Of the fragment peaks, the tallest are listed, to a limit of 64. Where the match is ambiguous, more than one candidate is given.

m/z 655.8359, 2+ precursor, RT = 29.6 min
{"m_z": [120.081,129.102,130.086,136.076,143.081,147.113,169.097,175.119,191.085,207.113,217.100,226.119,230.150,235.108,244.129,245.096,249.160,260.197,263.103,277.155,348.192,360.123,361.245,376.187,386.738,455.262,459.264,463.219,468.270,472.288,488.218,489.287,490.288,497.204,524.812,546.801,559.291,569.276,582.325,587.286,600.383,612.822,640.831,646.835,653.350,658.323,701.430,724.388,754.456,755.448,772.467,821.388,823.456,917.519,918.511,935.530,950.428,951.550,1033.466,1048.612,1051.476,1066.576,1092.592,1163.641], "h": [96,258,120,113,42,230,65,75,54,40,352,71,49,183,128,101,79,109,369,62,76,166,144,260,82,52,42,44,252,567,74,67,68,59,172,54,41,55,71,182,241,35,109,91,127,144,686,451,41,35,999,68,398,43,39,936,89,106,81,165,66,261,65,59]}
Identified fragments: y_6 (724.39), y_7 (823.46), a_2 (217.10), y_9 (1066.58), y_1-H2O (129.10), y_1 (147.11), b_5 (587.29), b_3 (360.12), y_3 (361.25), b_6 (658.32), y_5 (653.35), y_1-NH3 (130.09), imm. Y (136.08), y_2 (260.20), y_8 (951.55), b_2 (245.10), prec-H2O 2+ (646.84), b_8 (950.43), b_9-H2O (1033.47), b_4 (488.22), b_7 (821.39), y_4 (490.29), b_9 (1051.48), b_5-H2O (569.28), int VAYE (463.22), a_5 (559.29)
Peptide: [Delta:H(2)C(2)]-SMDKVAYETLK (probable)
Modifications: an acetaldehyde adduct on the N-terminus | Error: -1.2 ppm | Share of listed intensity explained: 38% | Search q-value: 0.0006 | Source protein: Lipid/polyisoprenoid-binding YceI-like domain-containing protein (Fjoh_1780, A5FJ04) | Residues: 91-101 | Protein's organism: Flavobacterium johnsoniae | Measured neutral mass: 1309.657 Da

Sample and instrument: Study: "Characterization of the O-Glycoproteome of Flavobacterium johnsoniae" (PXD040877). The sample under study is from Flavobacterium johnsoniae UW101. Conditions of this sample: strain: UW101; extract: SDS-PAGE gel bands, trypsin digest. The digestion used trypsin. The mass spectrometer used for acquisition was Orbitrap Fusion Lumos.